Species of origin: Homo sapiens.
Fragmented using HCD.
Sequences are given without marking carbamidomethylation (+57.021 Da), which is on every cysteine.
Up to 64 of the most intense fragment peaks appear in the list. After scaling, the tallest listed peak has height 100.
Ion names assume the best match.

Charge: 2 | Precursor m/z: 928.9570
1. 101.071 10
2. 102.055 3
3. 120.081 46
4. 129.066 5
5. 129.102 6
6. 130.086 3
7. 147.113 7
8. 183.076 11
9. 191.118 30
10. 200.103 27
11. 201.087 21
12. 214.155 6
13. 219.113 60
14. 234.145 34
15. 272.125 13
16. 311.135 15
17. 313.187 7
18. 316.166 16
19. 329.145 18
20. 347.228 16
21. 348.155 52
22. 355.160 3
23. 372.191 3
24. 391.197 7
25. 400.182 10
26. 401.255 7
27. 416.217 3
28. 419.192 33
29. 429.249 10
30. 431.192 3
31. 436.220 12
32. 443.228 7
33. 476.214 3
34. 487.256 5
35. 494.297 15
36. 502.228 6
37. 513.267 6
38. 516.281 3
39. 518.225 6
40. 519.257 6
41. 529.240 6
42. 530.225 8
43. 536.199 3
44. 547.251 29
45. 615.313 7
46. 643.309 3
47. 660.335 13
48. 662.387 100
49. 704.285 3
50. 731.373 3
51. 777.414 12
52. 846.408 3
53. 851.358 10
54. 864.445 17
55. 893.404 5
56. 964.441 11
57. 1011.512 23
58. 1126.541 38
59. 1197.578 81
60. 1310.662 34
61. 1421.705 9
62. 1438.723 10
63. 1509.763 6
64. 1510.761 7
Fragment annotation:
mz,ion
147.113,y1 +K
234.145,y2 +S
347.228,y3 +I
494.297,y4 +F
662.387,y6 +PA
777.414,y7 +D
864.445,y8 +S
1011.512,y9 +F
1126.541,y10 +D
1197.578,y11 +A
1310.662,y12 +I
1438.723,y13 +Q
1509.763,y14 +A
219.113,b2 +FA
348.155,b3 +E
419.192,b4 +A
547.251,b5 +Q
660.335,b6 +I
731.373,b7 +A
129.102,y1-H2O
130.086,y1-NH3
1421.705,y13-NH3
529.240,b5-H2O
530.225,b5-NH3
643.309,b6-NH3
191.118,a2
391.197,a4
519.257,a5
183.076,internal AE-H2O
200.103,internal AQ
201.087,internal AE
272.125,internal AEA
311.135,internal EAQ-H2O
313.187,internal AQI
316.166,internal PAF
329.145,internal EAQ
400.182,internal AEAQ
429.249,internal PAFI
431.192,internal DPAF
516.281,internal PAFIS
101.071,imm Q
102.055,imm E
120.081,imm F
1510.761,y14 M+1
Putative peptide: FAEAQIADFSDPAFISK
How sure: 99%
PTMs: none
Formula: C86H125N19O27
Explained intensity: 89%
Bonds covered: 14 of 16
Protein match: Heparin cofactor 2 (SERPIND1, P05546)
Taxon: Homo sapiens
Observed mass: 1855.899 Da